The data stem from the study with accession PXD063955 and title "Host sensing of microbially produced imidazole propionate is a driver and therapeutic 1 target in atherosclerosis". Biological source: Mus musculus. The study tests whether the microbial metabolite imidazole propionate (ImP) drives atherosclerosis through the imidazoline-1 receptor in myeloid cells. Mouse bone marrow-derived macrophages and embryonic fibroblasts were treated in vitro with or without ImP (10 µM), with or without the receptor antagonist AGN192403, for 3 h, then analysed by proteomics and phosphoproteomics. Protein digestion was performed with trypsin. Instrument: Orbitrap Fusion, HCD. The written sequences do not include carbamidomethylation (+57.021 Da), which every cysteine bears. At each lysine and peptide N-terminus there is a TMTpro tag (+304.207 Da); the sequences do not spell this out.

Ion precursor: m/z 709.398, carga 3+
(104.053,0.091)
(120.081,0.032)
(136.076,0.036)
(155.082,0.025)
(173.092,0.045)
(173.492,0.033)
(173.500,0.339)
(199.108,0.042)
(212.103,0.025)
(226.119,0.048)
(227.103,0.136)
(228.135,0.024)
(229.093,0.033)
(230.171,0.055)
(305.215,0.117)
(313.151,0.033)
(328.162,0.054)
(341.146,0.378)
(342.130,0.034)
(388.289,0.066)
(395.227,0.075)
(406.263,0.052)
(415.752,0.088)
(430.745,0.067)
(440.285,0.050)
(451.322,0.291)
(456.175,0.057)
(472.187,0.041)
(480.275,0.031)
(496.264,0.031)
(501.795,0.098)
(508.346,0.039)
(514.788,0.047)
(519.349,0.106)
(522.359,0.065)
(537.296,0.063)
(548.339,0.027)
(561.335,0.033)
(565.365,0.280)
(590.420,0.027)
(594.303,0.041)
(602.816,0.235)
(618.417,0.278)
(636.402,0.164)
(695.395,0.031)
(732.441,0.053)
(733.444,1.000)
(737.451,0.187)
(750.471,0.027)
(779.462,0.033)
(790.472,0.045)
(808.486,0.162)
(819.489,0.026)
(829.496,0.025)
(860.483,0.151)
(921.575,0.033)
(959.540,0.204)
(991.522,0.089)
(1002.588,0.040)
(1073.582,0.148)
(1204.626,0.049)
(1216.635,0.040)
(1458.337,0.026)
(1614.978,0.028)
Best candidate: QQIDAMVGSLAGEAK (high, 90%)
PTMs: only the fixed ones; Cleavages seen: 6 of 14; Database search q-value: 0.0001; Measured neutral mass: 2125.172 Da; Order not shown by the fragments: Q1-Q2, I3-A5, V7-L10, A11-E13
Ion assignments:
imm(M)	104.053
tag ion	305.215
y1	451.322
y2	522.359
b2	561.335
y5	779.462
b5	860.483
b6	991.522
b9-H2O	1216.635
Looks chimeric with: TLVDPENMLATANK [z=3] - b2 519.349, y2 565.365, b3 618.417, y3 636.402, b4 733.444, y4 737.451, y5 808.486, y6 921.575, b6 959.540, b7 1073.582, b8 1204.626